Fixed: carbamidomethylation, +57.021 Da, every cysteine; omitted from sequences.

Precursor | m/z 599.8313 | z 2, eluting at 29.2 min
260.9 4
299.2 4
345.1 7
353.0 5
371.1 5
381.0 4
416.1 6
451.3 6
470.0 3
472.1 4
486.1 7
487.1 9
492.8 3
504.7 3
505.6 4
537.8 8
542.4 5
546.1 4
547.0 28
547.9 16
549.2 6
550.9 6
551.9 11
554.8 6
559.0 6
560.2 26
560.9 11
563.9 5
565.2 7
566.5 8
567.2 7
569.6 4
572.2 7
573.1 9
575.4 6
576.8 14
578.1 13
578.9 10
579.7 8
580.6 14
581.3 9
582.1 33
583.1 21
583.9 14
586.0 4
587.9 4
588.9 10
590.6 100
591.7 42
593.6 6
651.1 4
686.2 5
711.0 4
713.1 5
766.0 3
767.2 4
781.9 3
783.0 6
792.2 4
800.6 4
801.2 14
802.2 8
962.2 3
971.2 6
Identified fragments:
* 345.1 = y3 +AVR
* 416.1 = y4 +A
* 487.1 = y5 +A
* 686.2 = y7 +AQ
* 801.2 = y8 +D
* 299.2 = b3 +QVA
* 381.0 = b4-NH3
* 567.2 = b6-NH3
* 590.6 = precursor-H2O++
* 802.2 = y8 M+1
Call: QVAVDAQAAAVR - 0.99
Modified residues: none
Calculated mass: 1197.6466 Da
Error: +1.2 ppm
Matched intensity: 26%
Cleavages seen: 6 of 11
Stretches of unproven order: Q1-A3, A6-Q7, A10-R12

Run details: Untargeted LC-MS runs of samples labelled Opuntia (prickly pear cactus), in two groups coded E and EndoR that were acquired on different occasions. Proteins were proteolysed with trypsin. The method of fragmentation was CID. Fragment masses are of low resolution, good to about 0.5 m/z.